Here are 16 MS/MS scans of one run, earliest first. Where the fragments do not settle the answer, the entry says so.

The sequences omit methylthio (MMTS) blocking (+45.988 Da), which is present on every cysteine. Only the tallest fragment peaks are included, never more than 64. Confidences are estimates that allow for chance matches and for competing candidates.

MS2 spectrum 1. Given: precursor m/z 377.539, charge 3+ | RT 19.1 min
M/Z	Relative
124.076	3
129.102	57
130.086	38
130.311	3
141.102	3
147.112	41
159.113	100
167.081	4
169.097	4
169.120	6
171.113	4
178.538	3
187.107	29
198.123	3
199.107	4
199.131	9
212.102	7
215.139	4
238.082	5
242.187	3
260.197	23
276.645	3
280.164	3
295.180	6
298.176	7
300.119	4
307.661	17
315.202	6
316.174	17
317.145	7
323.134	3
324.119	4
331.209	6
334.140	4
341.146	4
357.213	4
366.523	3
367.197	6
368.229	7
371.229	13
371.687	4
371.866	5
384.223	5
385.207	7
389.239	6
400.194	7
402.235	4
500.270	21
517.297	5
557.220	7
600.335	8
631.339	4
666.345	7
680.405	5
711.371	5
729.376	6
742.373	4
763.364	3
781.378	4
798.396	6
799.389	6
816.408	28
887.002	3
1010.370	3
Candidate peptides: {"KSVSET(-18.01)QELK": "moderate", "KSVSE(-18.01)TQELK": "very weak"}
Positional isomers that this scan does not fully resolve.
Annotated peaks (first sequence): y1-H2O at 129.102, y1-NH3 at 130.086, y1 at 147.112, int SV-CO at 159.113, int SV-H2O at 169.097, int SV at 187.107, b2-H2O at 198.123, b2-NH3 at 199.107, int T(-18.01)Q at 212.102, y2-H2O at 242.187, y2 at 260.197, b3-NH3 at 298.176, int SET(-18.01) at 300.119, b6++ at 307.661, b3 at 315.202, int ET(-18.01)Q-H2O at 323.134, int ET(-18.01)Q at 341.146, y3-H2O at 371.229, b7++ at 371.687, precursor-NH3+++ at 371.866, b4-H2O at 384.223, b4-NH3 at 385.207, y3 at 389.239, y7-NH3++ at 400.194, b4 at 402.235, y4-NH3 at 500.270, y4 at 517.297, y5 at 600.335, y6-H2O at 711.371, y6 at 729.376, b7 at 742.373, y7-H2O at 798.396, y7-NH3 at 799.389, y7 at 816.408

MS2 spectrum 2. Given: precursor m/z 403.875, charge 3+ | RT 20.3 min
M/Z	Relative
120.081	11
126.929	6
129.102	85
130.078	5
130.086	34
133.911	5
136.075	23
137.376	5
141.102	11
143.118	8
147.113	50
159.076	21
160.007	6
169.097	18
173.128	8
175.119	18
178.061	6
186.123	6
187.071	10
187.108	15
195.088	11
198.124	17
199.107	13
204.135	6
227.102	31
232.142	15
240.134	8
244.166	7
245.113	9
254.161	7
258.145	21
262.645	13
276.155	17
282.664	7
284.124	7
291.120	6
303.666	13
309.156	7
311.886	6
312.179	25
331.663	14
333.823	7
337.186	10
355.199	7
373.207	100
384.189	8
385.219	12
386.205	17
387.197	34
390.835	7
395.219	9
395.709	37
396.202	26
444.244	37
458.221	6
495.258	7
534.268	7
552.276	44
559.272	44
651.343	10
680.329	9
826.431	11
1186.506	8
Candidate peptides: {"GES(-18.01)KPAVDAPEK": "strong", "GE(-18.01)SKPAVDAPEK": "very weak"}
Positional isomers that this scan does not fully resolve.
Annotated peaks (first sequence): y1-H2O at 129.102, y1-NH3 at 130.086, int PA-CO at 141.102, y1 at 147.113, a2 at 159.076, int PA at 169.097, b2 at 187.071, y3++ at 187.108, int S(-18.01)K at 198.124, int PE-CO at 199.107, int PE at 227.102, y2-H2O at 258.145, y2 at 276.155, int DAP at 284.124, y3-H2O at 355.199, y3 at 373.207, b4 at 384.189, y4 at 444.244, b6-H2O at 534.268, b6 at 552.276, y5 at 559.272, b7 at 651.343, y8 at 826.431

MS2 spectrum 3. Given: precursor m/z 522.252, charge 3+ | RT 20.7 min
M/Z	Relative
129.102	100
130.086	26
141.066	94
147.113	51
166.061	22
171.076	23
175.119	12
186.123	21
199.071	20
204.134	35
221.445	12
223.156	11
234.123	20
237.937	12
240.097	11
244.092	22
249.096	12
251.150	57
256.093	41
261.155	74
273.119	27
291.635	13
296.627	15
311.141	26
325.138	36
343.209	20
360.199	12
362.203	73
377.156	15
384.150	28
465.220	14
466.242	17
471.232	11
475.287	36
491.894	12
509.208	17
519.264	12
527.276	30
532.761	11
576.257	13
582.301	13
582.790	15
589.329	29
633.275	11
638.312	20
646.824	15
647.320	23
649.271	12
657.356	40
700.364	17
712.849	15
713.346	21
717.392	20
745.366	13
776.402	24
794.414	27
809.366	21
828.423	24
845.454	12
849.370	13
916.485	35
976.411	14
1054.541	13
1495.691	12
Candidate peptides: {"(+26.02)-GGDQQHAQQNLTGGK": "strong"}
Annotated peaks: y1-H2O at 129.102, y1-NH3 at 130.086, b2 at 141.066, y1 at 147.113, y2-H2O at 186.123, y2 at 204.134, int DQ at 244.092, b3 at 256.093, y3 at 261.155, b6++ at 325.138, y4 at 362.203, b4 at 384.150, int QQHA at 465.220, y5 at 475.287, int DQQH at 509.208, y10++ at 527.276, y11-H2O++ at 582.301, y11-NH3++ at 582.790, y6 at 589.329, y12-NH3++ at 646.824, y12-NH3++ iso1 at 647.320, b6 at 649.271, y7-NH3 at 700.364, y13++ at 712.849, y13++ iso1 at 713.346, y7 at 717.392, y8-NH3 at 828.423, y8 at 845.454, y9 at 916.485

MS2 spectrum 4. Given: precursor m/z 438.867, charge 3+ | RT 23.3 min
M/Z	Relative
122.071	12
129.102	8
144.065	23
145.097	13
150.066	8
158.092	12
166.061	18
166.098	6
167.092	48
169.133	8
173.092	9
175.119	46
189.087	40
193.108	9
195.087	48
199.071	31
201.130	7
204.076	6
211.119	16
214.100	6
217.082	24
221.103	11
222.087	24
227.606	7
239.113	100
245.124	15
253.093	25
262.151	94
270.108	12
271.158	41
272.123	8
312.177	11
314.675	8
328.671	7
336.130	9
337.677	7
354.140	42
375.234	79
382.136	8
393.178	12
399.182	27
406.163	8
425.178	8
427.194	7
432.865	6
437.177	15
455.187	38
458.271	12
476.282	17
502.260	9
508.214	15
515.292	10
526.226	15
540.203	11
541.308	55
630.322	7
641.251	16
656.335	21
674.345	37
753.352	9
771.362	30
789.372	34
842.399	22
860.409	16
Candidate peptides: {"THDTADDT(-18.01)TLSR": "moderate", "THDTADD(-18.01)TTLSR": "very weak", "THDTADDTT(-18.01)LSR": "very weak"}
Positional isomers that this scan does not fully resolve.
Annotated peaks (first sequence): int TA-CO at 145.097, y1-NH3 at 158.092, int TA at 173.092, y1 at 175.119, int DT-CO at 189.087, int DT(-18.01) at 199.071, a2 at 211.119, int DT at 217.082, b2-H2O at 221.103, b2 at 239.113, y2-NH3 at 245.124, int HD at 253.093, y2 at 262.151, y5-H2O++ at 271.158, y6-H2O++ at 328.671, b3-H2O at 336.130, y6++ at 337.677, b3 at 354.140, y3 at 375.234, int HDTA at 425.178, a4 at 427.194, precursor-H2O+++ at 432.865, b4-H2O at 437.177, b4 at 455.187, y4-H2O at 458.271, y4 at 476.282, b5-H2O at 508.214, b5 at 526.226, y5-H2O at 541.308, b6 at 641.251, y6-H2O at 656.335, y6 at 674.345, y7-H2O at 771.362, y7 at 789.372, y8-H2O at 842.399, y8 at 860.409

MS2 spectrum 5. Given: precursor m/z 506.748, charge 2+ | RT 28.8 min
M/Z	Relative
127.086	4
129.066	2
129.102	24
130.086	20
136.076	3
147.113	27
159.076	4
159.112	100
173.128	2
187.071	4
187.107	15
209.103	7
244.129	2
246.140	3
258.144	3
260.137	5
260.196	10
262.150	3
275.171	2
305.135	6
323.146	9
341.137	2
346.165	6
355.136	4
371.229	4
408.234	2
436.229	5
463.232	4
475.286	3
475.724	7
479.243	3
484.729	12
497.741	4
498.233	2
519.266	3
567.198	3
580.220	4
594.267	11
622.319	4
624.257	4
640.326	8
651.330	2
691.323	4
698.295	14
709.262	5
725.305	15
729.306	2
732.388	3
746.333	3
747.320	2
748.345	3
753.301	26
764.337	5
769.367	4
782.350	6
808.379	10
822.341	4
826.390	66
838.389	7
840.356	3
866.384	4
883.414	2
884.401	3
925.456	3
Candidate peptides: {"SVGETQELK plus a sodium ion in place of a proton (+21.982 Da), site not determined": "strong"}
Annotated peaks: y1-H2O at 129.102, y1-NH3 at 130.086, y1 at 147.113, a2 at 159.112, b2 at 187.107, b3 at 244.129, y2 at 260.196, y3-H2O at 371.229, y8++ at 463.232, precursor-H2O++ at 497.741, precursor-NH3++ at 498.233, b6 at 624.257, a7 at 725.305, b7 at 753.301, y6 at 769.367, y7-H2O at 808.379, y7 at 826.390, a8 at 838.389, b8 at 866.384, y8 at 925.456

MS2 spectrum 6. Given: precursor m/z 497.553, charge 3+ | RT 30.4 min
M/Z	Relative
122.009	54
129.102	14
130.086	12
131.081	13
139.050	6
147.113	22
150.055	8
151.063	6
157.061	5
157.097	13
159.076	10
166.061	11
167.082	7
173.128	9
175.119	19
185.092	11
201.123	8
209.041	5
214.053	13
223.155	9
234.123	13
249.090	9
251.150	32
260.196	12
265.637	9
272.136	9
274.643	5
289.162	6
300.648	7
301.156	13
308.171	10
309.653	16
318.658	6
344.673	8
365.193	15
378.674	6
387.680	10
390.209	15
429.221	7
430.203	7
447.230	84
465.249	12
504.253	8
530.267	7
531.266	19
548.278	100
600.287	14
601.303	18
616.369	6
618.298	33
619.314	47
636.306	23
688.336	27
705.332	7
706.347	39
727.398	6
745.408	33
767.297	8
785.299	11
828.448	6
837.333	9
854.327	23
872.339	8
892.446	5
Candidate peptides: {"LHGGPSSCSATGTNR": "very strong"}
Annotated peaks: int SA-CO at 131.081, int PS-CO at 157.097, int SA at 159.076, int PS-H2O at 167.082, y1 at 175.119, int PS at 185.092, a2 at 223.155, b2 at 251.150, y5-H2O++ at 265.637, y2-NH3 at 272.136, y5++ at 274.643, y2 at 289.162, y6-H2O++ at 301.156, b3 at 308.171, b7-H2O++ at 309.653, b7++ at 318.658, y7-H2O++ at 344.673, b4 at 365.193, y3 at 390.209, y4-H2O at 429.221, y4-NH3 at 430.203, y4 at 447.230, y5-H2O at 530.267, b6-H2O at 531.266, y5 at 548.278, y6-H2O at 601.303, b7-H2O at 618.298, y6 at 619.314, b7 at 636.306, y7-H2O at 688.336, y7 at 706.347, b8-H2O at 767.297, b8 at 785.299, y8-H2O at 837.333, b9-H2O at 854.327, b9 at 872.339

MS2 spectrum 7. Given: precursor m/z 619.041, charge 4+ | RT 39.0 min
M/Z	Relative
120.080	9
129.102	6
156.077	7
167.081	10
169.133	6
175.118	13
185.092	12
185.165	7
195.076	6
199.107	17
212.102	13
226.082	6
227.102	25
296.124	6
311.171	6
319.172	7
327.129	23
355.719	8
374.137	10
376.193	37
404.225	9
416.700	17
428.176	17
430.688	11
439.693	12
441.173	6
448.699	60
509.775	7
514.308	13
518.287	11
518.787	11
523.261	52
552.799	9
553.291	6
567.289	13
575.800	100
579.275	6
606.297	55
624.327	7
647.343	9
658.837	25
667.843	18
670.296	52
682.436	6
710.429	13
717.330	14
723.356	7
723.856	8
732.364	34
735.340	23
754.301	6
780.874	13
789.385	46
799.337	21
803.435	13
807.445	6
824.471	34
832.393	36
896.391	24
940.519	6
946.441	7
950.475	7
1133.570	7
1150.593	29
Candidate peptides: {"TGR(+14.02)GKPVNPNDPSENPEM(+15.99)FGGSR": "weak", "TGRGK(+14.02)PVNPNDPSENPEM(+15.99)FGGSR": "very weak"}
Positional isomers that this scan does not fully resolve.
Annotated peaks (first sequence): immonium F at 120.080, int PS-H2O at 167.081, y1 at 175.118, int PS at 185.092, int PE-CO at 199.107, int NP at 212.102, int PE at 227.102, int PVN at 311.171, y3 at 319.172, int PND at 327.129, b7++ at 355.719, int PEM(+15.99) at 374.137, y4 at 376.193, b8-NH3++ at 404.225, y8-CH4SO++ at 416.700, int PSEN at 428.176, y8-H2O++ at 439.693, int NPND at 441.173, y8++ at 448.699, b10-NH3++ at 509.775, b5 at 514.308, b10++ at 518.287, b10++ iso1 at 518.787, y5 at 523.261, b11-NH3++ at 567.289, b11++ at 575.800, y6-CH4SO at 606.297, b12++ at 624.327, b13-H2O++ at 658.837, b13++ at 667.843, y6 at 670.296, a7 at 682.436, b7 at 710.429, b14-H2O++ at 723.356, b14-NH3++ at 723.856, b14++ at 732.364, y7-CH4SO at 735.340, b15-NH3++ at 780.874, b15++ at 789.385, y7 at 799.337, b8-NH3 at 807.445, b8 at 824.471, y8-CH4SO at 832.393, y8 at 896.391, y9-CH4SO at 946.441, b11-NH3 at 1133.570, b11 at 1150.593

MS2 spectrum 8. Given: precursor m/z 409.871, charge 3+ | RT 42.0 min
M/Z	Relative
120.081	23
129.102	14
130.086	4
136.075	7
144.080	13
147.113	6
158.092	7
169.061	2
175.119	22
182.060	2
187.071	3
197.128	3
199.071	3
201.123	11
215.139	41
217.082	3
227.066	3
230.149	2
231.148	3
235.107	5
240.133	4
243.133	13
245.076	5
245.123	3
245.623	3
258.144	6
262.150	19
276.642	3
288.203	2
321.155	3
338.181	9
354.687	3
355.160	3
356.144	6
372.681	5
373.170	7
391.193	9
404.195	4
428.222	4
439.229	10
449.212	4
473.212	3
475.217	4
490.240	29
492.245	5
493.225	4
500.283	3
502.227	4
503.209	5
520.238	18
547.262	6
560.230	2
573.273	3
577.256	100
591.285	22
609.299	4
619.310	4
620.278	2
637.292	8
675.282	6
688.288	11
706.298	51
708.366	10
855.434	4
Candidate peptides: {"KEDFVTS(-18.01)TYR": "moderate", "KEDFVT(-18.01)STYR": "very weak", "KEDFVTST(-18.01)YR": "very weak"}
Positional isomers that this scan does not fully resolve.
Annotated peaks (first sequence): immonium F at 120.081, immonium Y at 136.075, y1-NH3 at 158.092, y1 at 175.119, a2 at 230.149, b2-H2O at 240.133, y4-H2O++ at 245.623, b2 at 258.144, y2-NH3 at 321.155, y2 at 338.181, y6++ at 354.687, b3-H2O at 355.160, b3-NH3 at 356.144, b3 at 373.170, precursor-NH3+++ at 404.195, y7++ at 428.222, y3 at 439.229, y4-H2O at 490.240, a4 at 492.245, b4-H2O at 502.227, b4-NH3 at 503.209, b4 at 520.238, y5-H2O at 591.285, y5 at 609.299, b5 at 619.310, y6 at 708.366, y7 at 855.434

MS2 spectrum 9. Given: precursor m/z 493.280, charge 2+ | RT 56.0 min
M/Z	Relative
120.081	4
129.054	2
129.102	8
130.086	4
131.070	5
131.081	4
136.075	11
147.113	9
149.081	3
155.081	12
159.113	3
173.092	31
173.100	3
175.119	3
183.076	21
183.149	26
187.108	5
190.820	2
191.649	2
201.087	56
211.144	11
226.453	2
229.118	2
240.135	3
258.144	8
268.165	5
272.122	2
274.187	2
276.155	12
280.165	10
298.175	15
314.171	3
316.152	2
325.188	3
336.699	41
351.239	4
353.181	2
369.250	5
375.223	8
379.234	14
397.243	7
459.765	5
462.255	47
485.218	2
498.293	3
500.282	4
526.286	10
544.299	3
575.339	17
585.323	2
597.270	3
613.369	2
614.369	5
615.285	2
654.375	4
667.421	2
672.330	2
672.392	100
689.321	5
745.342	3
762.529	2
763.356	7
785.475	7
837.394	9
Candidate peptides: {"EAIPISVEK": "very strong"}
Annotated peaks: y1-H2O at 129.102, y1-NH3 at 130.086, y1 at 147.113, int SV-CO at 159.113, a2 at 173.092, b2-H2O at 183.076, int IP-CO at 183.149, int SV at 187.108, b2 at 201.087, int IP at 211.144, int VE at 229.118, y2-H2O at 258.144, y2 at 276.155, int PIS-H2O at 280.165, int PIS at 298.175, b3 at 314.171, int SVE at 316.152, y6++ at 336.699, y3 at 375.223, int PISV at 397.243, y4 at 462.255, int PISVE at 526.286, y5 at 575.339, y6-H2O at 654.375, y6 at 672.392, y7 at 785.475

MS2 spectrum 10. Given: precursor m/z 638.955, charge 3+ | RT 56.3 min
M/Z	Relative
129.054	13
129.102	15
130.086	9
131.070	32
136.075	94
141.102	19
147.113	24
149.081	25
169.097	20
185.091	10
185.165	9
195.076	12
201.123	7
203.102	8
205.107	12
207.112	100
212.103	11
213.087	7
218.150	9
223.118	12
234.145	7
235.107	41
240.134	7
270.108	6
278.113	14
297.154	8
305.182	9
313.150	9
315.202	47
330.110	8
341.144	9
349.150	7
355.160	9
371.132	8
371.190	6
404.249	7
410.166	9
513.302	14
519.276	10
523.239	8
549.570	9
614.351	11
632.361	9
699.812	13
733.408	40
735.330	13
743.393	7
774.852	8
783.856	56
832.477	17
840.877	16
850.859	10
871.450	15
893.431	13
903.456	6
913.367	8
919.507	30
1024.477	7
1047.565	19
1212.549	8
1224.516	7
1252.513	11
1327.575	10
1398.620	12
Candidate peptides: {"AYNPAADSTMGAETPTPAK with a sodium ion in place of a proton (+21.982 Da); the site is not settled": "strong"}
Annotated peaks: y1-H2O at 129.102, y1-NH3 at 130.086, immonium Y at 136.075, int PA-CO at 141.102, y1 at 147.113, int PA at 169.097, y2-NH3 at 201.123, a2 at 207.112, int NP at 212.103, y2 at 218.150, b2 at 235.107, int PAA at 240.134, int YN at 278.113, y3 at 315.202, b3 at 349.150, int PAAD at 355.160, y5 at 513.302, y6 at 614.351, y14++ at 699.812, y15++ at 735.330, y16-H2O++ at 774.852, y16++ at 783.856, y17++ at 840.877, y9 at 893.431, y10 at 1024.477, y12 at 1212.549, y13 at 1327.575, y14 at 1398.620

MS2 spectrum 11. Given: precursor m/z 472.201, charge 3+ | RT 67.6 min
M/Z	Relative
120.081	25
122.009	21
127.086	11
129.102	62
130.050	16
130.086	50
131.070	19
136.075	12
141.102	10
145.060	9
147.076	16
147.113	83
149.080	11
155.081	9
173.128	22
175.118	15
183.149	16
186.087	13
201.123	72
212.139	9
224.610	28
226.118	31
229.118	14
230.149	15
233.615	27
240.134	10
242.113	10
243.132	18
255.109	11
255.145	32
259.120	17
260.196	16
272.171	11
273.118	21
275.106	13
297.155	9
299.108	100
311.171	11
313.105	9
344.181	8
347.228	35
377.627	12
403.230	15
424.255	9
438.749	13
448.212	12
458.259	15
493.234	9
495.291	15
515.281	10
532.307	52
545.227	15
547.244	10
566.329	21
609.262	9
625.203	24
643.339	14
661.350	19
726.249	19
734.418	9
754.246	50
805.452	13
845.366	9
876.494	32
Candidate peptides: {"SGPPLCEEGQSIK, carrying an aluminium ion in place of three protons (+23.958 Da) at an undetermined site": "strong"}
Annotated peaks: y1-H2O at 129.102, y1-NH3 at 130.086, b2 at 145.060, y1 at 147.113, b3 at 242.113, int GQS-H2O at 255.109, y2 at 260.196, int GQS at 273.118, y3 at 347.228, y4-NH3 at 458.259, y5-NH3 at 515.281, y5 at 532.307, y6-H2O at 643.339, y6 at 661.350, a7 at 726.249, b7 at 754.246

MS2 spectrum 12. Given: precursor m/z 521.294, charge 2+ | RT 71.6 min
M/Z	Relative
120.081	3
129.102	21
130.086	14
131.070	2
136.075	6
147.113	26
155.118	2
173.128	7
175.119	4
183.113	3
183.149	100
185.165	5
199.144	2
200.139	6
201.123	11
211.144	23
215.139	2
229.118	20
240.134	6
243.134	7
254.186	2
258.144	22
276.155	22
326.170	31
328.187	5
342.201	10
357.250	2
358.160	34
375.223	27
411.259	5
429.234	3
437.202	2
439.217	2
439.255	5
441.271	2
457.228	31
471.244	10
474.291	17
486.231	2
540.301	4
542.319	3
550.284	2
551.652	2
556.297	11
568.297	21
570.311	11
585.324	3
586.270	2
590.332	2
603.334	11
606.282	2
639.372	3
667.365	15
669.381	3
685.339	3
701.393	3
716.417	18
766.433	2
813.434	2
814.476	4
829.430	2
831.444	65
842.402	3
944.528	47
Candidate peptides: {"PLDLEVVEK": "very strong"}
Annotated peaks: y1-H2O at 129.102, y1-NH3 at 130.086, y1 at 147.113, a2 at 183.149, int VV at 199.144, int LD-CO at 201.123, b2 at 211.144, int LE-CO at 215.139, int LD at 229.118, int LE at 243.134, y2-H2O at 258.144, y2 at 276.155, b3 at 326.170, int EVV at 328.187, int LDL at 342.201, int DLE at 358.160, y3 at 375.223, a4 at 411.259, b4 at 439.255, int LEVV at 441.271, int DLEV at 457.228, int LDLE at 471.244, y4 at 474.291, a5 at 540.301, b5-H2O at 550.284, b5 at 568.297, y5-H2O at 585.324, y5 at 603.334, a6 at 639.372, b6 at 667.365, y6 at 716.417, b7 at 766.433, y7-H2O at 813.434, y7 at 831.444, y8 at 944.528

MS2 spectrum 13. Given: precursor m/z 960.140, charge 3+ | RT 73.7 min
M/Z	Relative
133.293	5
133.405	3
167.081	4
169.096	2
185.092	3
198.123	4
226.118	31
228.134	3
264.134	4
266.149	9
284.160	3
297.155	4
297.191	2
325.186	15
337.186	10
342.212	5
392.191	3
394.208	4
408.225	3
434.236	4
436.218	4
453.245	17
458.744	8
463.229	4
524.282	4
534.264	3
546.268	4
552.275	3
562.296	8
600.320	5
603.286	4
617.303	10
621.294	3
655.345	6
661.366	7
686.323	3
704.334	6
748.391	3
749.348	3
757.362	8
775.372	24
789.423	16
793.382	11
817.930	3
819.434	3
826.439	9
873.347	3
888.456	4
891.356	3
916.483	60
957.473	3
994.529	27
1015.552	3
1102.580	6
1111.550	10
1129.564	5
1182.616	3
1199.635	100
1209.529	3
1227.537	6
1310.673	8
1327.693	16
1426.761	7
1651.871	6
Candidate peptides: {"ATS(+79.97)PPQASAPPAAPQVQPSVPASQVASTR": "moderate", "AT(+79.97)SPPQASAPPAAPQVQPSVPASQVASTR": "very weak", "ATSPPQAS(+79.97)APPAAPQVQPSVPASQVASTR": "very weak"}
Positional isomers that this scan does not fully resolve.
Annotated peaks (first sequence): int PS-H2O at 167.081, int AP at 169.096, int PS at 185.092, int PQ-CO at 198.123, int PQ at 226.118, int QV at 228.134, int APP at 266.149, int PSV at 284.160, int PQA at 297.155, int PQV at 325.186, int APPA at 337.186, int PPQA at 394.208, y4 at 434.236, b5-H3PO4 at 436.218, int PQVQ at 453.245, y9++ at 458.744, int PPQASA at 552.275, int PPAAPQ at 562.296, y12++ at 600.320, y13-H2O++ at 655.345, y6 at 661.366, y7 at 748.391, b9-H3PO4 at 793.382, y16-NH3++ at 817.930, y8 at 819.434, y16++ at 826.439, b9-H2O at 873.347, b9 at 891.356, y9 at 916.483, y20++ at 994.529, y10 at 1015.552, y11 at 1102.580, b13-H3PO4 at 1129.564, y12-NH3 at 1182.616, y12 at 1199.635, b13-H2O at 1209.529, b13 at 1227.537, y13-NH3 at 1310.673, y13 at 1327.693, y14 at 1426.761, y16 at 1651.871

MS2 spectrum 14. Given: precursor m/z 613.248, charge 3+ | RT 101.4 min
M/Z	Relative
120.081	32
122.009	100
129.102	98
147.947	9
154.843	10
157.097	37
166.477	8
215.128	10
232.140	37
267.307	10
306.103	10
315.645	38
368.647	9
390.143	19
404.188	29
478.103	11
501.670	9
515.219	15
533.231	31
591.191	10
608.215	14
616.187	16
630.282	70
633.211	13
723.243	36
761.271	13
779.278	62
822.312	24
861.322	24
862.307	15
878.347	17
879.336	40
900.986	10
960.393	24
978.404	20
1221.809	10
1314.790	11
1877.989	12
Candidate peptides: {"GVSGS(-18.01)CNIDVVCPEGDGR": "weak", "GVS(-18.01)GSCNIDVVCPEGDGR": "weak"}
Positional isomers that this scan does not fully resolve.
Annotated peaks (first sequence): a2 at 129.102, b2 at 157.097, y2 at 232.140, y6++ at 315.645, y7++ at 390.143, y4 at 404.188, y5-H2O at 515.219, y5 at 533.231, b7-NH3 at 616.187, y6 at 630.282, b7 at 633.211, y7-H2O at 761.271, y7 at 779.278, b9 at 861.322, y8 at 878.347, b10 at 960.393

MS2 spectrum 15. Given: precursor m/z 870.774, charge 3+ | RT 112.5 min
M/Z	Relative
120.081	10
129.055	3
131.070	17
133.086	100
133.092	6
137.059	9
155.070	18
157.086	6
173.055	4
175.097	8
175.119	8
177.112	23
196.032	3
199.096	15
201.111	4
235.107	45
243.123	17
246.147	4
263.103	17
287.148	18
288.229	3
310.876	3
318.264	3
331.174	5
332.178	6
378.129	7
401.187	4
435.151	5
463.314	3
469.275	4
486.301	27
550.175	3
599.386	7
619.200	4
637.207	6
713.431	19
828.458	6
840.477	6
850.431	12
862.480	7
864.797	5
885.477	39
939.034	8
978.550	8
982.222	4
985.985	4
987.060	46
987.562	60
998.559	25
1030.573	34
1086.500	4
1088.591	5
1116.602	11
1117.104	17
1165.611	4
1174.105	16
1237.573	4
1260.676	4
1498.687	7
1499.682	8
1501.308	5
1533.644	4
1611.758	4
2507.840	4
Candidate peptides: {"DFDGDSPPVRPVSEILGDNIPTLR selected as M+1": "very strong"}
Annotated peaks: immonium F at 120.081, int DG at 173.055, y1 at 175.119, a2 at 235.107, b2 at 263.103, b3 at 378.129, b4 at 435.151, y4-NH3 at 469.275, y4 at 486.301, b5 at 550.175, y5 at 599.386, b6-H2O at 619.200, b6 at 637.207, y6 at 713.431, y7 at 828.458, y15++ at 840.477, y8 at 885.477, y18-NH3++ at 978.550, y18++ at 987.060, y18++ iso1 at 987.562, y9 at 998.559, y19++ at 1030.573, b10 at 1086.500, y21++ at 1116.602, y21++ iso1 at 1117.104, y22-NH3++ at 1165.611, y22++ at 1174.105, b14 at 1498.687, b14 iso1 at 1499.682, b15 at 1611.758

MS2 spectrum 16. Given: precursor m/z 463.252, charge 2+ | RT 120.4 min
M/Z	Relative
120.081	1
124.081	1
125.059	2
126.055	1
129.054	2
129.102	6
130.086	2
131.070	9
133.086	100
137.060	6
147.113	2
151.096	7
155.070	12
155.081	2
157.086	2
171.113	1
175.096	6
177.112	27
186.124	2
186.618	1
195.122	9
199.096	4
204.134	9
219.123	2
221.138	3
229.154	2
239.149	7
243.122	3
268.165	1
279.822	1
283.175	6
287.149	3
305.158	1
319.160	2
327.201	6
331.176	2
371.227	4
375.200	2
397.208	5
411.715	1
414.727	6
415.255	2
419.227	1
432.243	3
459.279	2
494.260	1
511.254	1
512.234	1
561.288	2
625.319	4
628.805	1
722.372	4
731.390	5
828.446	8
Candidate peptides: {"PPGIEIDGK": "strong"}
Annotated peaks: y1-H2O at 129.102, y1-NH3 at 130.086, y1 at 147.113, y2-H2O at 186.124, y2 at 204.134, y3 at 319.160, y8++ at 414.727, y4 at 432.243, b5 at 494.260, y5 at 561.288, b7 at 722.372, y7 at 731.390, y8 at 828.446

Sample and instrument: Source species: Marchantia polymorpha. Protease: trypsin. The spectra come from Orbitrap Exploris 480, and fragmentation was by HCD.